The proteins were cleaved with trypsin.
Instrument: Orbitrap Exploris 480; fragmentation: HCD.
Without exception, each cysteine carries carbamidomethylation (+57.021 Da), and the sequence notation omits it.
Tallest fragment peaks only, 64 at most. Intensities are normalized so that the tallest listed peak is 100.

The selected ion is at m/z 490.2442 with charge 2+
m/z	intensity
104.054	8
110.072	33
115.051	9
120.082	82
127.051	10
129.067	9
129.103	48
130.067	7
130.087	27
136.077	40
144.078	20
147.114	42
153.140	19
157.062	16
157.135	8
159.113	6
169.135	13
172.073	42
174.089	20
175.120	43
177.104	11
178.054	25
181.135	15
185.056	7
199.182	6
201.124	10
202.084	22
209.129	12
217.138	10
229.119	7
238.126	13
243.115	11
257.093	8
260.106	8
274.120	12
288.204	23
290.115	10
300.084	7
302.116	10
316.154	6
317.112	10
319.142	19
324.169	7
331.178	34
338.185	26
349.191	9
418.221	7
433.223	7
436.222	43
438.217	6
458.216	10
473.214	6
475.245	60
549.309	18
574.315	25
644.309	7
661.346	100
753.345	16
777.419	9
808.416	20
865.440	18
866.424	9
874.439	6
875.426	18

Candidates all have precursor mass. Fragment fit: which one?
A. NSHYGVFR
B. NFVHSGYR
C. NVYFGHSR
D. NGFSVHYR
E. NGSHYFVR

D, peptide NGFSVHYR. How many b and y ions match? 4 for A, 4 for B, 3 for C, 11 for D and 5 for E.

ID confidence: 0.99
Ion assignments:
| m/z | ion |
|---|---|
| 175.120 | y1+ |
| 338.185 | y2+ |
| 475.245 | y3+ |
| 574.315 | y4+ |
| 661.346 | y5+ |
| 331.178 | y5++ |
| 808.416 | y6+ |
| 865.440 | y7+ |
| 433.223 | y7++ |
| 172.073 | b2+ |
| 319.142 | b3+ |
| 458.216 | y3-NH3+ |
| 302.116 | b3-NH3+ |
| 144.078 | a2+ |
| 324.169 | internal-SVH |
| 110.072 | immonium H |
| 120.082 | immonium F |
| 136.077 | immonium Y |